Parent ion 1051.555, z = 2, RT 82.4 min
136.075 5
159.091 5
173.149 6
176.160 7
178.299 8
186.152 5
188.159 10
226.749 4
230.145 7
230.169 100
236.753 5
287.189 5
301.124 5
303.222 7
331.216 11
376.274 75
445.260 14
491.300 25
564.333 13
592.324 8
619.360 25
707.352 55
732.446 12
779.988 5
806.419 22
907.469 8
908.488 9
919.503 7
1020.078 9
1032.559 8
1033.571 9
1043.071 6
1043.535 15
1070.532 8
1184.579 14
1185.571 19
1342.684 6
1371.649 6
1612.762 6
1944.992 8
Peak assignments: 376.274 -> y1; 491.300 -> y2; 619.360 -> y3; 732.446 -> y4; 1032.559 -> y6; 331.216 -> b1; 445.260 -> b2; 592.324 -> b3; 707.352 -> b4; 806.419 -> b5; 907.469 -> b6; 1070.532 -> b7; 1184.579 -> b8; 303.222 -> a1; 564.333 -> a3; 136.075 -> immonium Y; 159.091 -> immonium W; 230.169 -> cleaved tag; 1033.571 -> y6 isotope
Potential peptides: {"[TMT6plex]-TNFDVTYNWIQDK[TMT6plex]": 0.99}
PTMs: a TMT 6/10/11-plex tag on the N-terminus and a TMT 6/10/11-plex tag on K13
Formula: C91[13C]8H146N20[15N]2O28
Theoretical neutral mass: 2101.0886 Da
Share of listed intensity explained: 73%
Precursor neutral mass: 2101.095 Da
Stretches of unproven order: none

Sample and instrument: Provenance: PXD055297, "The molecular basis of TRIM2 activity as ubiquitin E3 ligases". Organisms in this study: Homo sapiens and Mus musculus. Sample details: method: TMT isobaric labelling, high pH reversed-phase fractionation, nanoLC-MS/MS DDA; fraction: fraction 3. Digestion: trypsin. The fragmentation method was HCD.